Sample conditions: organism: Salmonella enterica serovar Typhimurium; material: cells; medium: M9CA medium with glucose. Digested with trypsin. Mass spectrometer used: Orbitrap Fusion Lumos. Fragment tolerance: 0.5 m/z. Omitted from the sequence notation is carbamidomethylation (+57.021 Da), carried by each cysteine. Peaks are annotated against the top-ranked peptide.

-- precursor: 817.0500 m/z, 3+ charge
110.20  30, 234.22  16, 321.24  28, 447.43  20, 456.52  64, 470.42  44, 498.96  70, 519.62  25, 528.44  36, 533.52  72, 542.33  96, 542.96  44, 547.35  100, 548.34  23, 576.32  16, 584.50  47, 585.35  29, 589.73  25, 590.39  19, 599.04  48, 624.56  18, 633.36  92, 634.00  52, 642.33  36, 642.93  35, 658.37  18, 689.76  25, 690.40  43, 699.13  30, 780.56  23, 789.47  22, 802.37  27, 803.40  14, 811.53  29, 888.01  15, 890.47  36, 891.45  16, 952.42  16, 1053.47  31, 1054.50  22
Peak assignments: 110.20 -> immonium H; 234.22 -> y2; 321.24 -> y3; 470.42 -> b7²⁺; 498.96 -> b8²⁺; 542.33 -> b9²⁺; 547.35 -> y5; 548.34 -> y5+i; 589.73 -> b10-H2O²⁺; 599.04 -> b10²⁺; 633.36 -> b11-H2O²⁺; 642.33 -> b11²⁺; 658.37 -> y6-NH3; 699.13 -> b12²⁺ or y18³⁺; 780.56 -> b13²⁺; 789.47 -> y7; 802.37 -> b6; 803.40 -> b6+i; 888.01 -> b15²⁺; 890.47 -> y8; 891.45 -> y8+i; 952.42 -> b16²⁺; 1053.47 -> y9; 1054.50 -> y9+i
Proposed peptide: RPTNDW(diox)HGSLSLYTNQPESSK
P(correct): 0.90
PTMs: dioxidation on W6
Monoisotopic mass: 2448.1306 Da
Matched intensity: 61%
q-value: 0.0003
Residues whose order the peaks leave open: R1-W6, P17-E18, S20-K21